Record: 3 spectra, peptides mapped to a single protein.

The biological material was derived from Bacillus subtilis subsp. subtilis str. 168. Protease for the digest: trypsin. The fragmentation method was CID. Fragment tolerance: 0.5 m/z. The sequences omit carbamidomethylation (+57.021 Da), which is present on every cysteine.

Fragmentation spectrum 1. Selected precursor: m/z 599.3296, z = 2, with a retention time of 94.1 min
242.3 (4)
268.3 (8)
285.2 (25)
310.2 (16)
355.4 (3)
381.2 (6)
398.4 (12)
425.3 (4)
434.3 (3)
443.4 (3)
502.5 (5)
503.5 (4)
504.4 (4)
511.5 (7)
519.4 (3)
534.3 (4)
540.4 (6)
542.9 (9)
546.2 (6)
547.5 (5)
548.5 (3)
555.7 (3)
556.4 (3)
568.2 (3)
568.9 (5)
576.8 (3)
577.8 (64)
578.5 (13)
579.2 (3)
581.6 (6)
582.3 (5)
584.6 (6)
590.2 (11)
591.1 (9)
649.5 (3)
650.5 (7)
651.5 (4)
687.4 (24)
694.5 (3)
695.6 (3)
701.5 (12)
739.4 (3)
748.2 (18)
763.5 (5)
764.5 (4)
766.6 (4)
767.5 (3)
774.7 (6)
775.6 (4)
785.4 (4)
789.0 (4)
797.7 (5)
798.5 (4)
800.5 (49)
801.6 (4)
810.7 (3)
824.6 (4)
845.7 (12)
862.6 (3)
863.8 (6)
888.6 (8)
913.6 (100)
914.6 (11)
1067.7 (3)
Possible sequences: {"IK(carb)IIFDDYK": 0.85}
Identified fragments: 913.6 = y7; 800.5 = y6; 285.2 = b2; 687.4 = y5; 310.2 = y2; 398.4 = b3; 590.2 = prec-18^2+; 914.6 = y7 isotope; 542.9 = y8^2+; 268.3 = b2-17; 888.6 = b7; 511.5 = b4; 425.3 = y3; 801.6 = y6 isotope; 1067.7 = y8-17

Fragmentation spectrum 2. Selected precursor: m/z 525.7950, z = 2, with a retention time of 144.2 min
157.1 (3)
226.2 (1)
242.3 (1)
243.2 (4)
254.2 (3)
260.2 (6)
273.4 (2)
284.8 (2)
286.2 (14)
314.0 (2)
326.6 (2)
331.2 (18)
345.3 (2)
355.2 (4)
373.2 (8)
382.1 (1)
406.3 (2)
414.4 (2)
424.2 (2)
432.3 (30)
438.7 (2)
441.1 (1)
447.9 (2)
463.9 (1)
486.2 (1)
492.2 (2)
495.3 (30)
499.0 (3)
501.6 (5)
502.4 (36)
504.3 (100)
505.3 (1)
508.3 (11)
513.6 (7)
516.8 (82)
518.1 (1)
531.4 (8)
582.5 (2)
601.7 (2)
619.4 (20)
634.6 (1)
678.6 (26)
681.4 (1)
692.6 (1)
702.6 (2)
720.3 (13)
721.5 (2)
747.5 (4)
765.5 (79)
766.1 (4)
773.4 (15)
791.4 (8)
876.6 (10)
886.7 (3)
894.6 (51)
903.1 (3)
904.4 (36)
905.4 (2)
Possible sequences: {"(carb)-LESFVTALK": 0.90}
Identified fragments: 516.8 = prec-18^2+; 765.5 = y7; 894.6 = y8; 502.4 = b4-18; 904.4 = b8; 432.3 = y4; 678.6 = y6; 619.4 = b5; 331.2 = y3; 773.4 = b7-18; 286.2 = b2; 720.3 = b6; 876.6 = y8-18 or a8; 373.2 = b3; 531.4 = y5; 791.4 = b7; 260.2 = y2; 243.2 = y2-17; 355.2 = b3-18; 747.5 = y7-18; 157.1 = b1; 345.3 = a3; 905.4 = b8 isotope; 721.5 = b6 isotope

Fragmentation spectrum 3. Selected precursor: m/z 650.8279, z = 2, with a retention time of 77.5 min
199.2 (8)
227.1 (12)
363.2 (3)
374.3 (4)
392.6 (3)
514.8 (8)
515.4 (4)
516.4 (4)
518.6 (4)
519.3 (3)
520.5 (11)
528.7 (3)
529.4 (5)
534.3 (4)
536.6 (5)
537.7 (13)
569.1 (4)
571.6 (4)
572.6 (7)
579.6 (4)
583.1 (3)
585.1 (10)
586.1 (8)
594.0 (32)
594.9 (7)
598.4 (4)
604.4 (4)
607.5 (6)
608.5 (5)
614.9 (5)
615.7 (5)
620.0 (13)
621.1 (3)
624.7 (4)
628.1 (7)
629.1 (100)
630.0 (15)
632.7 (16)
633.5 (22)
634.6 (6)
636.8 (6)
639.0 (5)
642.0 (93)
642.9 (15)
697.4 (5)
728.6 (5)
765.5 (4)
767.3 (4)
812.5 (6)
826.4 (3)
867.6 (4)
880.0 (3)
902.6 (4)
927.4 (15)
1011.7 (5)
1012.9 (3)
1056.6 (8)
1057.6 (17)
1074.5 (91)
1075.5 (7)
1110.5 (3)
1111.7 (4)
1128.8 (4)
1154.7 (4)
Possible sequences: {"IIFDDYK(carb)ESK": 0.85, "IIFDDYKESK(carb)": 0.05}
The fragments leave the site open.
Identified fragments, taking the likeliest candidate: 642.0 = prec-18^2+; 1074.5 = y8; 594.0 = y9^2+; 1057.6 = y8-17; 927.4 = y7; 537.7 = y8^2+; 227.1 = b2; 199.2 = a2; 1056.6 = y8-18; 1075.5 = y8 isotope; 812.5 = y6; 697.4 = y5; 516.4 = y4-18; 1154.7 = b9; 767.3 = b6; 534.3 = y4; 374.3 = b3; 604.4 = b5; 363.2 = y3

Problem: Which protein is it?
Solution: Immunity protein WapI (wapI, Q07836).

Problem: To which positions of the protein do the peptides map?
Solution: IKIIFDDYK (95-103), IIFDDYKESK (97-106), LESFVTALK (121-129).

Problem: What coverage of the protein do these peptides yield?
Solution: 21 of the 142 residues, or 15%.